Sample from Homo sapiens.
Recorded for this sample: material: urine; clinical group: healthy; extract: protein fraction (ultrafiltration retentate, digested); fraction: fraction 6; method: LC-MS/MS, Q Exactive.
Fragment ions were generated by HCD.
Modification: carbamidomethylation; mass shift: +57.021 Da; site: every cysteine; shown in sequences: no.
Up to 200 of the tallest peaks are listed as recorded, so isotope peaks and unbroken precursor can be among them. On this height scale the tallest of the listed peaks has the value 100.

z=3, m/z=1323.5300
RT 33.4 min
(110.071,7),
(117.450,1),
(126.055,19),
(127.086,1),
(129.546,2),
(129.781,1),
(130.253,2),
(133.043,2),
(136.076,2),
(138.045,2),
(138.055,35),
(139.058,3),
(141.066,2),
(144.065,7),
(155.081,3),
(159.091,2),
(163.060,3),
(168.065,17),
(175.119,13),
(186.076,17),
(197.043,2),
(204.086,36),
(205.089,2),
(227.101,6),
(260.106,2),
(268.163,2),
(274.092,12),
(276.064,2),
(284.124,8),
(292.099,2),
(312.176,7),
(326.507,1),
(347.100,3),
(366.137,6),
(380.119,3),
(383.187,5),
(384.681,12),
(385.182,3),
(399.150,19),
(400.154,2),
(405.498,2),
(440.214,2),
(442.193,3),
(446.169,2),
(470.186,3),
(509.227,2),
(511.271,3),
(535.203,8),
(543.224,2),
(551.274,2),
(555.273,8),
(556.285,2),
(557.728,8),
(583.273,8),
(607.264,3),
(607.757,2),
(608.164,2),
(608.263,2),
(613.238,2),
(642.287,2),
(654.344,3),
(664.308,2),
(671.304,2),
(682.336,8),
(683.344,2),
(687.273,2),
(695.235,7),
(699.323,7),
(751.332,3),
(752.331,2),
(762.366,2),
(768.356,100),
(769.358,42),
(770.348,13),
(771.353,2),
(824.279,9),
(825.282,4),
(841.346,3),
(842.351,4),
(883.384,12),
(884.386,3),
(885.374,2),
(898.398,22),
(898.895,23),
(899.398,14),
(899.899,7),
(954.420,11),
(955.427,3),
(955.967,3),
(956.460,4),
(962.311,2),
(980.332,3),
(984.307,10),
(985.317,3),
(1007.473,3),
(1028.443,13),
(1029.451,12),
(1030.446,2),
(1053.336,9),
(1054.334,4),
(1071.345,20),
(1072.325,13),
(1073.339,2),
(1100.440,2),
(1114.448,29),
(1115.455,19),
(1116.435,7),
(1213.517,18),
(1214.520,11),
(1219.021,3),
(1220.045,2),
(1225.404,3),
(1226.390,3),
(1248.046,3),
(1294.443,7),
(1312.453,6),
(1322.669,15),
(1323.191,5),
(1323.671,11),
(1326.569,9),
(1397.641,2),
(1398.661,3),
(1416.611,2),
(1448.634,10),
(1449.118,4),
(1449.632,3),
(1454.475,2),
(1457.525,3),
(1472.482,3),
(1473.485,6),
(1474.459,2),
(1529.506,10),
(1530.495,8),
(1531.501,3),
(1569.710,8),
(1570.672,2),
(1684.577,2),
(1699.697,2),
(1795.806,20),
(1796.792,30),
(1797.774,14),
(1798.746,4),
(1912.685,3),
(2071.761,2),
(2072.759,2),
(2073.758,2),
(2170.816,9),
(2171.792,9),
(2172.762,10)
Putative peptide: [+42.0106]-DGWHCECSPGSCGPGLDCVPEGDALVCADPCQAHR
Confidence: fairly high, 90%
Alternative assignments: none
Mods: acetylation on the N-terminus
Error: +3.7 ppm
Protein: Uromodulin (UMOD, P07911)
Species: Homo sapiens
Neutral mass: 3967.568 Da
Order not fixed by the main ion series: D1-V19, P20-D23, A24-L25, Q32-A33
Explained peaks: immonium H 110.071, immonium C(cam) 133.043, immonium W 159.091, y1 175.119, int(PGL) 268.163, int(PEG) 284.124, y2 312.176, int(CAD) 347.100, y6²⁺ 384.681, y6²⁺ 13C 385.182, int(PEGD) 399.150, int(PEGD) 13C 400.154, y7²⁺ 442.193, int(GLDC) 446.169, int(PEGDA) 470.186, y4 511.271, int(PGLDC) 543.224, y9²⁺ 557.728, int(PEGDAL) 583.273, y10²⁺ 607.264, int(PGLDCV) 642.287, y5 671.304, y12²⁺ 699.323, y6-NH3 751.332, y6-NH3 13C 752.331, y6 768.356, y6 13C 769.358, y15-NH3²⁺ 841.346, y7 883.384, y7 13C 884.386, y16²⁺ 898.398, y16²⁺ 13C 898.895, y16²⁺ 13C2 899.398, y16²⁺ 13C3 899.899, y8 954.420, y8 13C 955.427, y9 1114.448, y9 13C 1115.455, y10 1213.517, y10 13C 1214.520, y12 1397.641